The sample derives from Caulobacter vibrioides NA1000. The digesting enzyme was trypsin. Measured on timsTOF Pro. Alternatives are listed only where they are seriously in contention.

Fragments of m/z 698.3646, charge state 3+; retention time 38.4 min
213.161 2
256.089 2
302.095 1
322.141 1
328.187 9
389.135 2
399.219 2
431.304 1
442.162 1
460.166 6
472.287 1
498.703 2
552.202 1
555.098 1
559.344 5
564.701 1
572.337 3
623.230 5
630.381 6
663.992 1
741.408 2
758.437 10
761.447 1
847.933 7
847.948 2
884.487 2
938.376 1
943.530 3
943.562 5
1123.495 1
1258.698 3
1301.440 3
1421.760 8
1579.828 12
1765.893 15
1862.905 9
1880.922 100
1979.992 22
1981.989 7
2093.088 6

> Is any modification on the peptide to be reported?
Yes, specifically carbamidomethylation on K12.

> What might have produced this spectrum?
LVDADSAYDTVK[Carbamidomethyl]QAELGLK
ID confidence: high, 90%

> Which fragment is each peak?
559.344  y5
630.381  y6
758.437  y7
943.562  y8
472.287  y8++
572.337  y10++
1258.698  y11
1421.760  y12
1579.828  y14
847.933  y15++
1765.893  y16
1880.922  y17
1979.992  y18
213.161  b2
328.187  b3
399.219  b4
741.408  y7-NH3
1862.905  y17-H2O
322.141  int. SAY

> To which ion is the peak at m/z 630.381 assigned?
Peak at m/z 630.381, assigned y6: the last 6 residues (AELGLK), charge 1+.

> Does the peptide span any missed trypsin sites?
No site was missed.